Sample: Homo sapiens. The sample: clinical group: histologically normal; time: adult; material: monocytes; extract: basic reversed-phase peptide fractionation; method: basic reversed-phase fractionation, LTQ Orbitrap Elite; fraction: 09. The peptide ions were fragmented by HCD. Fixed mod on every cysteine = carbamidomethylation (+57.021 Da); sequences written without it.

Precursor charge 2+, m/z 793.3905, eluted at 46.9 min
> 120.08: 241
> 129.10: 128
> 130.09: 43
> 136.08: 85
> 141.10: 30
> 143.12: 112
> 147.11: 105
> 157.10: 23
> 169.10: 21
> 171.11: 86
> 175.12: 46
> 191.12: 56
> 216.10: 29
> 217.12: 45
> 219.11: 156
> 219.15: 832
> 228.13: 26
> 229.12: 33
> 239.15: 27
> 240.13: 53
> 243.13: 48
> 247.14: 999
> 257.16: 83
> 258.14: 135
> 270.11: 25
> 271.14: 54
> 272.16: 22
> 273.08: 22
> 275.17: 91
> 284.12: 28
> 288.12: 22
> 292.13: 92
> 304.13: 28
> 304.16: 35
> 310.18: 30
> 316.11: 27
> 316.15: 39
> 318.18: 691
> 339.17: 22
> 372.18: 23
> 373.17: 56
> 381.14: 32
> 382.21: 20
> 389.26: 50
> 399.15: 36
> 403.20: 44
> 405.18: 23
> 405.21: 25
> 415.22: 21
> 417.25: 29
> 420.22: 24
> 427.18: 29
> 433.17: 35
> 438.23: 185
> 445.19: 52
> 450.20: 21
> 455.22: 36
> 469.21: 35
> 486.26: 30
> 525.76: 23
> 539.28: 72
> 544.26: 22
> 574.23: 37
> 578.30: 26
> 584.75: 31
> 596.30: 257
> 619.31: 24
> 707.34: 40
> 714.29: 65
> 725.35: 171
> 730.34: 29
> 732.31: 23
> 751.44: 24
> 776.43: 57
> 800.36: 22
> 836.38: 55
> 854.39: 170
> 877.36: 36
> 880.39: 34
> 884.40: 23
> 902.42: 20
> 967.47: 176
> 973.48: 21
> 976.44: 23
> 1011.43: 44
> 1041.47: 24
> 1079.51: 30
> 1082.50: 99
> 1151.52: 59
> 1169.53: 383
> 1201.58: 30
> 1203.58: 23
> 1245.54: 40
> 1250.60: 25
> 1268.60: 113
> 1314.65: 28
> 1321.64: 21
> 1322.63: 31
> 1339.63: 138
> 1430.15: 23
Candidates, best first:
* VFAVSDLEEGTYQK	99%
Modified residues: none | Bond coverage: 12 of 13 | Protein: Ganglioside-induced differentiation-associated protein 2 (GDAP2, Q9NXN4) | Organism: Homo sapiens
Explained peaks: b2+ 247.14; a2+ 219.15; b3+ 318.18; y10+ 1169.53; y5+ 596.30; imm F 120.08; y3+ 438.23; y8+ 967.47; y6+ 725.35; y7+ 854.39; internal FA 219.11; y12+ 1339.63; y2-NH3+ 258.14; y1-H2O+ 129.10; y11+ 1268.60; internal AV-CO 143.12; y1+ 147.11; y9+ 1082.50; internal YQ 292.13; y2+ 275.17; internal AV 171.11; imm Y 136.08; y2-H2O+ 257.16; y4+ 539.28; y10-H2O+ 1151.52; internal FA-CO 191.12; internal AVSD 373.17; y7-H2O+ 836.38; internal SDLE 445.19; a4+ 389.26; internal LE 243.13; y1-NH3+ 130.09; y6-H2O+ 707.34; internal SDL 316.15; internal DL 229.12; b4+ 417.25; internal EEG 316.11; y5-H2O+ 578.30; y11-H2O+ 1250.60; internal FAVS 405.21; internal EGT-H2O 270.11; y3-H2O+ 420.22; b6+ 619.31; internal LEE 372.18; internal EGT 288.12; internal GTYQ 450.20; y12-H2O+ 1321.64; internal VSDL 415.22